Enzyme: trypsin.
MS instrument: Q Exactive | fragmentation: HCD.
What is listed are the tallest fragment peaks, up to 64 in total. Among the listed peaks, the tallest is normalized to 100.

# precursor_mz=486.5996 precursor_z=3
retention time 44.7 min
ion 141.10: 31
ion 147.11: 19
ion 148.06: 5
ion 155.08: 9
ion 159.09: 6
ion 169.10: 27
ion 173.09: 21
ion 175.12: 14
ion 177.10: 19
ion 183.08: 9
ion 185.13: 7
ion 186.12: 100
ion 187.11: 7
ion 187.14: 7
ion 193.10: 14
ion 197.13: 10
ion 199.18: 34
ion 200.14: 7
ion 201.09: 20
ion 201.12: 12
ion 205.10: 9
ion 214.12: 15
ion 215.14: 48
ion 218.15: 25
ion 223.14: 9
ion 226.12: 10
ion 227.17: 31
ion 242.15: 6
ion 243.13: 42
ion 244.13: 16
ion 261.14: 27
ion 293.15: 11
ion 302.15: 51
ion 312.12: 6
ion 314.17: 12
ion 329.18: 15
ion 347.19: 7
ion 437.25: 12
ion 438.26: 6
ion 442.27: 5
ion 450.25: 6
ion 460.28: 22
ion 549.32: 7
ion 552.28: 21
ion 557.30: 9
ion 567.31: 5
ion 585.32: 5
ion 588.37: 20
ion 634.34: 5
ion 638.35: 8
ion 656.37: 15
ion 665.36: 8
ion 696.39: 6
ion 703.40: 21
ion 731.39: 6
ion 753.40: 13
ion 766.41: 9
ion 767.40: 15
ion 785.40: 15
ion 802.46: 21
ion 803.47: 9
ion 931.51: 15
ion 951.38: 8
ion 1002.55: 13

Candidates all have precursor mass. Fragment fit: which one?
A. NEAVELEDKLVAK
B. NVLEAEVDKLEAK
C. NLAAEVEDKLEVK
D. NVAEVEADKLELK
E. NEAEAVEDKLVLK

Chosen: B (NVLEAEVDKLEAK).

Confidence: secure, 99%
Peaks accounted for: 147.11: y1, 186.12: a2, 200.14: y2-H2O, 201.12: y2-NH3, 214.12: b2, 218.15: y2, 314.17: internal LEA, 329.18: y3-H2O, 347.19: y3, 442.27: y4-H2O, 460.28: y4, 557.30: y10-H2O++, 588.37: y5, 703.40: y6, 802.46: y7, 931.51: y8, 1002.55: y9